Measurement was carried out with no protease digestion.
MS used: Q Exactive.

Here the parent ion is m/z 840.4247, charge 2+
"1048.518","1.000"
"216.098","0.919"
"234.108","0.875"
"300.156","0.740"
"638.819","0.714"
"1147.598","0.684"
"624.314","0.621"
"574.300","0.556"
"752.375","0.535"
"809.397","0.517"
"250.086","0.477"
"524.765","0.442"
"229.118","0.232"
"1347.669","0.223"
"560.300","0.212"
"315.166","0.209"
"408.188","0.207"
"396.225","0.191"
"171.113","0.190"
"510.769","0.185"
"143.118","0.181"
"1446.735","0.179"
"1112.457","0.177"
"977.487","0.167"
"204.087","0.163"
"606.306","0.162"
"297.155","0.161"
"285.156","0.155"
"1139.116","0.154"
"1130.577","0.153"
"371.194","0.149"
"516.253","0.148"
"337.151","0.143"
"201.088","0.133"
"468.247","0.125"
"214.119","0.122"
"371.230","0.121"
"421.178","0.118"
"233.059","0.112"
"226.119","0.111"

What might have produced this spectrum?
FGYKQQGPAAVEAVNT
Match probability: 99%

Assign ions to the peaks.
234.108 (y2) | 624.314 (b5) | 752.375 (b6) | 809.397 (b7) | 977.487 (b9) | 1048.518 (b10) | 524.765 (b10++) | 1147.598 (b11) | 574.300 (b11++) | 638.819 (b12++) | 1347.669 (b13) | 1446.735 (b14) | 216.098 (y2-H2O) | 315.166 (y3-H2O) | 606.306 (b5-H2O) | 516.253 (b10-NH3++) | 1130.577 (b11-NH3) | 143.118 (int AV-CO) | 171.113 (int AV) | 201.088 (int EA) | 214.119 (int VN) | 226.119 (int GPA) | 229.118 (int VE) | 285.156 (int AVN) | 297.155 (int GPAA) | 300.156 (int AVE) | 371.194 (int AAVE) | 468.247 (int PAAVE)